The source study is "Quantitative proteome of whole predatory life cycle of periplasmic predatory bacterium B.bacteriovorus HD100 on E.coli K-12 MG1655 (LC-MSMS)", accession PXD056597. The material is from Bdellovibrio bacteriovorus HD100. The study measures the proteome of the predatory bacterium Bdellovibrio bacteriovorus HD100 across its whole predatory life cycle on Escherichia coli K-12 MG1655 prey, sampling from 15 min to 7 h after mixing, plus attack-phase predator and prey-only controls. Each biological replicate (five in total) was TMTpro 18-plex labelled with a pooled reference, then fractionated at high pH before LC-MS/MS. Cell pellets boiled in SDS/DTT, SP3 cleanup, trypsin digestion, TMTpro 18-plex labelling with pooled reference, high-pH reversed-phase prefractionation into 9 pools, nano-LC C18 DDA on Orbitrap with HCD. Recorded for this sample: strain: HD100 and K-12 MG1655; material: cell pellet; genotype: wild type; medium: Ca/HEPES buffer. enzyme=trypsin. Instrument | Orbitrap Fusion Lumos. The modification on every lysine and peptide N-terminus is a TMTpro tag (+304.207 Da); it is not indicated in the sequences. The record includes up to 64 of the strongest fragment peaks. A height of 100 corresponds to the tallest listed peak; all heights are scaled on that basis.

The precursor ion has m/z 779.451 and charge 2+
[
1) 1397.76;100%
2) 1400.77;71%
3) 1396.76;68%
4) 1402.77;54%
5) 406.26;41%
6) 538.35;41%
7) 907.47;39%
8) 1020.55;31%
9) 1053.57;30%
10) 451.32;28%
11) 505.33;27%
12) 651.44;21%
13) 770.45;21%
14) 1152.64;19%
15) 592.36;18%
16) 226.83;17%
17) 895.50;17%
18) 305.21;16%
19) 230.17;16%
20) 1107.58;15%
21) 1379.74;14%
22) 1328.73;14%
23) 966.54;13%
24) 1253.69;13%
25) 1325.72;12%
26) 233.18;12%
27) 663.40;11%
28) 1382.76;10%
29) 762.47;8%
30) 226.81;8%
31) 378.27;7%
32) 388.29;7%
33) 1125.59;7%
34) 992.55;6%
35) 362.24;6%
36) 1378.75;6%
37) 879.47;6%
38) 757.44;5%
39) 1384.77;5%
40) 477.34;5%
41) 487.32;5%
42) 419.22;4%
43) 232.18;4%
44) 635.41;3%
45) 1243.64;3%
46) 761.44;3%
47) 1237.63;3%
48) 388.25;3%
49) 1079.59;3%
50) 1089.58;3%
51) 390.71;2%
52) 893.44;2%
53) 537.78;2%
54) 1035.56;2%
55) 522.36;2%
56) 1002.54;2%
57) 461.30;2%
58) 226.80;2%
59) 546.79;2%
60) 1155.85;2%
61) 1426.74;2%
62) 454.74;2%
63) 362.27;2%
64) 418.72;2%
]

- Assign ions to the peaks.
  - 451.32: y(1)+
- 538.35: y(2)+
- 651.44: y(3)+
- 895.50: y(5)+
- 966.54: y(6)+
- 1053.57: y(7)+
- 1152.64: y(8)+
- 406.26: b(1)+
- 505.33: b(2)+
- 592.36: b(3)+
- 663.40: b(4)+
- 907.47: b(6)+
- 1020.55: b(7)+
- 1107.58: b(8)+
- 762.47: y(4)-H2O+
- 1035.56: y(7)-H2O+
- 487.32: b(2)-H2O+
- 1002.54: b(7)-H2O+
- 1089.58: b(8)-H2O+
- 378.27: a(1)+
- 477.34: a(2)+
- 635.41: a(4)+
- 879.47: a(6)+
- 992.55: a(7)+
- 1079.59: a(8)+
- 770.45: precursor-H2O++
- 305.21: intact tag

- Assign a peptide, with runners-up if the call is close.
  TVSADELSK
Conf.: very high, 99%